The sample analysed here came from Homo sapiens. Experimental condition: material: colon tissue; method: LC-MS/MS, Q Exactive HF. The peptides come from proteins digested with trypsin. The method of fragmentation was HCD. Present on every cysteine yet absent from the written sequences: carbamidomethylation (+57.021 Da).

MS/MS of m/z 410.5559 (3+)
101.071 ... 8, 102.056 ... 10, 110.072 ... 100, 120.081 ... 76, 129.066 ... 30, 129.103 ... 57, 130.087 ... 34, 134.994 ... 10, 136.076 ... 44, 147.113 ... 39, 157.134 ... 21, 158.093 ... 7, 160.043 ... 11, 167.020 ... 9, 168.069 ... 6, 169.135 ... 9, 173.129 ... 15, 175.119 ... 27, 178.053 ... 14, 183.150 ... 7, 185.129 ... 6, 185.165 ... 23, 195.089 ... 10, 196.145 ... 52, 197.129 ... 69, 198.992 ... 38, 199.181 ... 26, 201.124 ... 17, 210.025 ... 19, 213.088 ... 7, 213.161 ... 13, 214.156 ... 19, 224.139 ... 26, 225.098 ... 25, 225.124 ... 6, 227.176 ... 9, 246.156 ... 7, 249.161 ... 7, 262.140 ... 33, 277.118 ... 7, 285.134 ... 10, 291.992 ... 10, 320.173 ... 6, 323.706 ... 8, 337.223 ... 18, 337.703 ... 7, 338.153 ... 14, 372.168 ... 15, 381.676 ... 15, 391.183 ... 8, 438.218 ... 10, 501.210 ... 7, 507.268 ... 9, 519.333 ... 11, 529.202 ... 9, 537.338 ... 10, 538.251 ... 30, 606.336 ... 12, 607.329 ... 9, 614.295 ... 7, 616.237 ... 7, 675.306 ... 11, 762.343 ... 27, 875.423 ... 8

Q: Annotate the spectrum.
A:
101.071,a1
102.056,immonium E
110.072,immonium H
120.081,immonium F
129.103,y1-H2O
130.087,y1-NH3
147.113,y1
173.129,internal-LS-CO
199.181,internal-II-CO
201.124,internal-LS
214.156,a2
224.139,b2-H2O
225.098,internal-SH
225.124,b2-NH3
227.176,internal-II
262.140,y2
277.118,internal-FE
285.134,internal-HF
337.223,b3-H2O
337.703,b6-H2O²⁺
372.168,internal-SHF
381.676,y6²⁺
391.183,y3
438.218,y7²⁺
501.210,internal-SHFE
529.202,internal-HFED
537.338,b5-H2O
538.251,y4
675.306,y5
762.343,y6
875.423,y7

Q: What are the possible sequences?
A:
* QIILSHFEDK [99%]

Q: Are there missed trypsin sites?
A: It has none.

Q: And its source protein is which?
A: Bifunctional 3'-5' exonuclease/ATP-dependent helicase WRN (WRN, Q14191), residues 911 to 920.

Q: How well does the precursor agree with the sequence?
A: The error is +0.6 ppm, given a calculated m/z of 410.5557.

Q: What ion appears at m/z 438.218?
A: m/z 438.218 is due to y7²⁺, that is, the last 7 residues (LSHFEDK), charge 2+.